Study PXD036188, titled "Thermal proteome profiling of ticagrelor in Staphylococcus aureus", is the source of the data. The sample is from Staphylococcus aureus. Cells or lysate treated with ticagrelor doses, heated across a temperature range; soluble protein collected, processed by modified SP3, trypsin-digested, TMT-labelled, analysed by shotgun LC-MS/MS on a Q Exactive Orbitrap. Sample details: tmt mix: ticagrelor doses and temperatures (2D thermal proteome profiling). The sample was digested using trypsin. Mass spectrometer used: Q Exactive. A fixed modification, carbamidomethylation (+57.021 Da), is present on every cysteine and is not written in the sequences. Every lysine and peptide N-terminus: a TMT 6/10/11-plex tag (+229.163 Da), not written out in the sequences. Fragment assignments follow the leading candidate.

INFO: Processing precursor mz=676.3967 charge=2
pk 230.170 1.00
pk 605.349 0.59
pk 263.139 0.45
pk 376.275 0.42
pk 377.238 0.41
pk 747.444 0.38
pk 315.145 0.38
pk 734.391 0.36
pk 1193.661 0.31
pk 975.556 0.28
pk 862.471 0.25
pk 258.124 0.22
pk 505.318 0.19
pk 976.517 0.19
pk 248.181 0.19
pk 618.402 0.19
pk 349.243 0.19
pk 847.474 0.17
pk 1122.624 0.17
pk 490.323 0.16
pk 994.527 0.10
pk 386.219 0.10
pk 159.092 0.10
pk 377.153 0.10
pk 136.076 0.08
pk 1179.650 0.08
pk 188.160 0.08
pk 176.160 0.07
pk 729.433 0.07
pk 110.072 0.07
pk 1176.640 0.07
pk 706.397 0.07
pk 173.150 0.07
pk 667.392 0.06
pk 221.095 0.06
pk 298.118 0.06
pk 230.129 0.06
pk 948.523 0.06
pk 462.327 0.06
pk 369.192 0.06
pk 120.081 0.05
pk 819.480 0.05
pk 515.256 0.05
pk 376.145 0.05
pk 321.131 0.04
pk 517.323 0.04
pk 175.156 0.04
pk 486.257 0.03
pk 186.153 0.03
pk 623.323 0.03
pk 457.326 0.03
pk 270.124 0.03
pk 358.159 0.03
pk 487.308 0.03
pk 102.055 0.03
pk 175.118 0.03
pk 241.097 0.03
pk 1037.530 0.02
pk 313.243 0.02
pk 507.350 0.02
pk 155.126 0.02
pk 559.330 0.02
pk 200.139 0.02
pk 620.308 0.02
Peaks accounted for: y1 +K 376.275; y2 +E 505.318; y3 +L 618.402; y4 +E 747.444; y5 +D 862.471; y6 +L 975.556; b1 +F 377.238; b2 +L 490.323; b3 +D 605.349; b4 +E 734.391; b5 +L 847.474; b6 +E 976.517; y2-H2O 487.308; y4-H2O 729.433; a1 349.243; a2 462.327; a4 706.397; a5 819.480; a6 948.523; p-H2O^2+ 667.392; internal LDE 358.159; imm(E) 102.055; imm(F) 120.081; cleaved tag 230.170
Peptide: FLDELEK (0.99)
Mods: only the fixed ones
Backbone bonds with an ion: 6 of 6
Species: Staphylococcus aureus
Precursor neutral mass: 1350.779 Da